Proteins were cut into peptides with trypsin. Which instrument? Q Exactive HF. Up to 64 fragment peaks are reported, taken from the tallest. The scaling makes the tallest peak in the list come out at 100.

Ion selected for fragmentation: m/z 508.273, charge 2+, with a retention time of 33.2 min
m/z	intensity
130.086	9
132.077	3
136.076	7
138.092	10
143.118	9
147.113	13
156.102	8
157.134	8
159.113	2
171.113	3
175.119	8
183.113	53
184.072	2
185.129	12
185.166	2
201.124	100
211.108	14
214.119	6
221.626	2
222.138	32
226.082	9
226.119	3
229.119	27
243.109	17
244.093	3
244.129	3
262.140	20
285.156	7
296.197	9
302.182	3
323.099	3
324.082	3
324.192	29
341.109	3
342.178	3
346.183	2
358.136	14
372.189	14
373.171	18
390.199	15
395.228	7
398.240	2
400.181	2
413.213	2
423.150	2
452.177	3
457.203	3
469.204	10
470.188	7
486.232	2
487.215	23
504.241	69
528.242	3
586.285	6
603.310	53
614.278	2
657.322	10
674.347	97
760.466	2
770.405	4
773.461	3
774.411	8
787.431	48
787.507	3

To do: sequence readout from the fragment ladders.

With m/z 508.273 and charge 2+, the precursor has a neutral mass of 1014.531 Da.

The y ions, taken from the C-terminus, build up from water plus a proton (19.018):
y1 147.113: +128.095 = K
y2 262.140: +115.027 = D
y3 390.199: +128.059 = Q
y4 504.241: +114.042 = N
y5 603.310: +99.069 = V
y6 674.347: +71.037 = A
y7 787.431: +113.084 = L/I
Difference between MH+ and the last y ion: 228.11 = a gap that may be D + L/I, or E + V, or M + P (this step gives no order)

That gives [gap 228.11]LAVNQDK; these steps do not settle the rest. L is written for L/I.

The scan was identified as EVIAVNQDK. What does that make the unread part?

- EV: calculated 228.111, observed 228.11
Its calculated mass is 1014.535 Da, and the precursor gives 1014.531.

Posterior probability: 0.99
Explained peaks:
m/z 130.086: y1-NH3
m/z 143.118: int(AV-CO)
m/z 147.113: y1
m/z 157.134: int(IA-CO)
m/z 171.113: int(AV)
m/z 185.129: int(IA)
m/z 201.124: a2
m/z 211.108: b2-H2O
m/z 214.119: int(VN)
m/z 229.119: b2
m/z 243.109: int(NQ)
m/z 244.093: int(QD)
m/z 244.129: y2-H2O
m/z 262.140: y2
m/z 285.156: int(AVN)
m/z 324.192: b3-H2O
m/z 342.178: int(VNQ)
m/z 358.136: int(NQD)
m/z 372.189: y3-H2O
m/z 373.171: y3-NH3
m/z 390.199: y3
m/z 395.228: b4-H2O
m/z 398.240: int(IAVN)
m/z 413.213: int(AVNQ)
m/z 457.203: int(VNQD)
m/z 486.232: y4-H2O
m/z 487.215: y4-NH3
m/z 504.241: y4
m/z 586.285: y5-NH3
m/z 603.310: y5
m/z 657.322: y6-NH3
m/z 674.347: y6
m/z 770.405: y7-NH3
m/z 787.431: y7